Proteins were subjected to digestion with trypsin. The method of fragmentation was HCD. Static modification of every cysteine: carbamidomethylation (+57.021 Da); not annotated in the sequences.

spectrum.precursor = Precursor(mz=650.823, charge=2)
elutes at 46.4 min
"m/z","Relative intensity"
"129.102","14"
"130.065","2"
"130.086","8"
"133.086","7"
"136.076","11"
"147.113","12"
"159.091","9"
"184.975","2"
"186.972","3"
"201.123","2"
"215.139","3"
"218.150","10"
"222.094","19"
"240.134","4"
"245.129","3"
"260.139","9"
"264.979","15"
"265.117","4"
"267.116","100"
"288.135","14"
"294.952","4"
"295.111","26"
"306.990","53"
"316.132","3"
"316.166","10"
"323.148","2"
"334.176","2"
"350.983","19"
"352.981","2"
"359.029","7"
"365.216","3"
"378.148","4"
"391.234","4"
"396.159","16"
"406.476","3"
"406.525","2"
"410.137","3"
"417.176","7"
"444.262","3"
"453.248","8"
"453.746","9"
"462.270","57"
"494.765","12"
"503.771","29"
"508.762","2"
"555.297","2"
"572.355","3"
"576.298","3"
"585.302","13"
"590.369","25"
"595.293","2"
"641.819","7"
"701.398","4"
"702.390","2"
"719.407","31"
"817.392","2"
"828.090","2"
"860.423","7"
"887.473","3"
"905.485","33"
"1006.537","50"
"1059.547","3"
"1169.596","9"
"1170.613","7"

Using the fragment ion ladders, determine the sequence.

The 2+ precursor at m/z 650.823 corresponds to a neutral mass of 1299.631 Da.

y ladder from the C-terminus, baseline water + proton = 19.018:
y1 147.113: +128.095 = K
y2 218.150: +71.037 = A
y3 365.216: +147.066 = F
y4 462.270: +97.054 = P
y5 590.369: +128.099 = K
y6 719.407: +129.038 = E
y7 905.485: +186.078 = W
y8 1006.537: +101.052 = T
y9 1169.596: +163.059 = Y
Gap from the last y ion to MH+: 131.04 = M

The b ions, taken from the N-terminus, build up from a proton (1.007):
b2 295.111: +294.104 = possibly F + M(+15.99), or M + Y (order not shown)
b3 396.159: +101.048 = T

Peptide match MYTWEKPFAK; calc. mass 1299.632 Da.

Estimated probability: 99%
Explained peaks:
147.11 y1
218.15 y2
365.22 y3
462.27 y4
590.37 y5
719.41 y6
905.49 y7
453.25 y7²⁺
1006.54 y8
503.77 y8²⁺
1169.60 y9
585.30 y9²⁺
295.11 b2
396.16 b3
129.10 y1-H2O
130.09 y1-NH3
201.12 y2-NH3
444.26 y4-H2O
701.40 y6-H2O
887.47 y7-H2O
494.77 y8-H2O²⁺
576.30 y9-H2O²⁺
378.15 b3-H2O
267.12 a2
641.82 p-H2O²⁺
245.13 internal PF
260.14 internal TW-CO
265.12 internal YT
288.14 internal TW
316.17 internal PFA
417.18 internal TWE
136.08 imm Y
159.09 imm W
453.75 y7²⁺ iso1